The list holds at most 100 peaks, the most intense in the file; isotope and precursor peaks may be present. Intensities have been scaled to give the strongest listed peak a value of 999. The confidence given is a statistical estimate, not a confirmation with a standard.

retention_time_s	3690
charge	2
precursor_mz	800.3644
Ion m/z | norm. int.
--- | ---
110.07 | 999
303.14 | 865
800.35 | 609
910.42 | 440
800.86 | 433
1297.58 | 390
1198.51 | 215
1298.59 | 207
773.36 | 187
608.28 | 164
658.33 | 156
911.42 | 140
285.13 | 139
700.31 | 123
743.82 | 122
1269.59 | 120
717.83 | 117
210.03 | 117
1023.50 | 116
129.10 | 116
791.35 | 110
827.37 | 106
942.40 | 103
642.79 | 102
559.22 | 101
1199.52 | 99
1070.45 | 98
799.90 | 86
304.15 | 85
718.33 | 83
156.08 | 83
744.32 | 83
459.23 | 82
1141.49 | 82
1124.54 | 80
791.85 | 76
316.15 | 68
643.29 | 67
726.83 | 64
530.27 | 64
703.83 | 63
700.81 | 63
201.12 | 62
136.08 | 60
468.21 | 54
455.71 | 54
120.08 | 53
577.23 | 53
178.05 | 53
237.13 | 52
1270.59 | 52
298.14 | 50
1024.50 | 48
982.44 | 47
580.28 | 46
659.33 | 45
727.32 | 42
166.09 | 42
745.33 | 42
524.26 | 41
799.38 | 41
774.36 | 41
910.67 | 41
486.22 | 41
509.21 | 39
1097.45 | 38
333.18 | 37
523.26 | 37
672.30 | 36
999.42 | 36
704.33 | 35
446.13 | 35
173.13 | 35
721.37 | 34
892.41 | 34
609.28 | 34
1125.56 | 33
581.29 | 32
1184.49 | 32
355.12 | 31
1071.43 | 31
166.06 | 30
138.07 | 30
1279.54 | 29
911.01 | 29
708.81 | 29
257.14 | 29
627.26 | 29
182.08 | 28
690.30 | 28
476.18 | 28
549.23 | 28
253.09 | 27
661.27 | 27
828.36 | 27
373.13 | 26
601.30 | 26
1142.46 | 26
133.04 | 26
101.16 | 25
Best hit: LSDC[Carbamidomethyl]TIHDGAAGVHF (0.99)
Theoretical neutral mass: 1598.7147 Da
Precursor mass error: -0.3 ppm
Share of listed intensity explained: 68%
Source protein: Heterogeneous nuclear ribonucleoprotein F (HNRNPF, P52597)
Residues: 31-45
Observed mass: 1598.714 Da
Order not fixed by the main ion series: none
Marked peaks: [(166.09, "y1"), (303.14, "y2"), (459.23, "y4"), (530.27, "y5"), (658.33, "y7"), (773.36, "y8"), (910.42, "y9"), (455.71, "y9++"), (1023.50, "y10"), (1124.54, "y11"), (642.79, "y12++"), (700.31, "y13++"), (743.82, "y14++"), (201.12, "b2"), (316.15, "b3"), (476.18, "b4"), (577.23, "b5"), (827.37, "b7"), (942.40, "b8"), (999.42, "b9"), (1070.45, "b10"), (1141.49, "b11"), (1198.51, "b12"), (1297.58, "b13"), (717.83, "b14++"), (285.13, "y2-H2O"), (892.41, "y9-H2O"), (298.14, "b3-H2O"), (559.22, "b5-H2O"), (672.30, "b6-H2O"), (173.13, "a2"), (799.38, "a7"), (1269.59, "a13"), (791.35, "precursor-H2O++"), (237.13, "int(VH)"), (253.09, "int(HD)"), (110.07, "immonium H"), (120.08, "immonium F"), (133.04, "immonium C(cam)"), (304.15, "y2 isotope"), (643.29, "y12++ isotope"), (659.33, "y7 isotope"), (700.81, "y13++ isotope"), (718.33, "b14++ isotope"), (744.32, "y14++ isotope"), (774.36, "y8 isotope"), (791.85, "precursor-H2O++ isotope"), (911.42, "y9 isotope"), (1024.50, "y10 isotope"), (1199.52, "b12 isotope"), (1270.59, "a13 isotope"), (1298.59, "b13 isotope")]

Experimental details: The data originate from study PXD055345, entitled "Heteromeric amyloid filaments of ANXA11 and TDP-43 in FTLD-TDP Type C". The sample was taken from Homo sapiens. Sarkosyl-insoluble filaments were extracted from cortex of individuals with FTLD-TDP Type C and analysed by chymotryptic peptide mass spectrometry. The aim was to identify the proteins that make up the filaments, including ANXA11 together with TDP-43. Runs are STAGE-tip peptide fractions from two individuals. Recorded for this sample: material: prefrontal cortex, sarkosyl-insoluble filament extract; clinical group: FTLD-TDP type C; extract: sarkosyl-insoluble, chymotrypsin digest; fraction: 3. Digested with chymotrypsin. How were the spectra acquired? On Q Exactive Plus, using HCD.